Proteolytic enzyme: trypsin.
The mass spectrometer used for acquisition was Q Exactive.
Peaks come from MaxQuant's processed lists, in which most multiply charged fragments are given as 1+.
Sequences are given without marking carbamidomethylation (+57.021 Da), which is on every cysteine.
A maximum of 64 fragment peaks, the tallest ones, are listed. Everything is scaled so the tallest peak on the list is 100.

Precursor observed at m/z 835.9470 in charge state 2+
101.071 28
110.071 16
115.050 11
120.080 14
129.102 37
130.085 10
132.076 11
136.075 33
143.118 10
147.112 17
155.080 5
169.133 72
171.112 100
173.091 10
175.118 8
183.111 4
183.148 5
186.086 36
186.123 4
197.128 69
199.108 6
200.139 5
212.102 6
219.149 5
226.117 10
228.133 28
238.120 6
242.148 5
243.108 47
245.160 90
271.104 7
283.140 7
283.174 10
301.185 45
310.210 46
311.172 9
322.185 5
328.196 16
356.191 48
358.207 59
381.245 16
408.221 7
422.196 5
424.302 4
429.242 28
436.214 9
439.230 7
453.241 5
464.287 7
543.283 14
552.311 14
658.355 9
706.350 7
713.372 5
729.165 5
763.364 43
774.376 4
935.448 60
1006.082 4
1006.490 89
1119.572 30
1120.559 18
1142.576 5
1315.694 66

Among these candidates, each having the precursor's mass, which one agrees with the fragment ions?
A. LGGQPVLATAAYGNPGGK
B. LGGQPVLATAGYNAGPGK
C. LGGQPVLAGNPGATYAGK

The peptide is LGGQPVLATAGYNAGPGK (B). Matched fragment ions of the b and y series: 13 for A, 17 for B and 11 for C.

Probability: 99%
Annotation:
  101.071 immonium Q
  115.050 internal-GG
  129.102 y1-H2O
  130.085 y1-NH3
  136.075 immonium Y
  143.118 a2
  147.112 y1
  155.080 internal-GP
  169.133 internal-PV-CO
  171.112 b2
  173.091 internal-AT
  186.086 internal-GQ
  186.123 y2-H2O
  197.128 internal-PV
  200.139 a3
  212.102 internal-GPG
  226.117 internal-QP
  228.133 b3
  243.108 internal-GGQ
  283.140 internal-GQP
  283.174 y3-H2O
  301.185 y3
  310.210 internal-PVL
  328.196 a4
  356.191 b4
  358.207 y4
  381.245 internal-PVLA
  429.242 y5
  436.214 b5-NH3
  453.241 b5
  543.283 y6
  552.311 b6
  658.355 y14++
  706.350 y7
  713.372 y15-H2O++
  763.364 y8
  935.448 y10
  1006.490 y11
  1119.572 y12
  1315.694 y14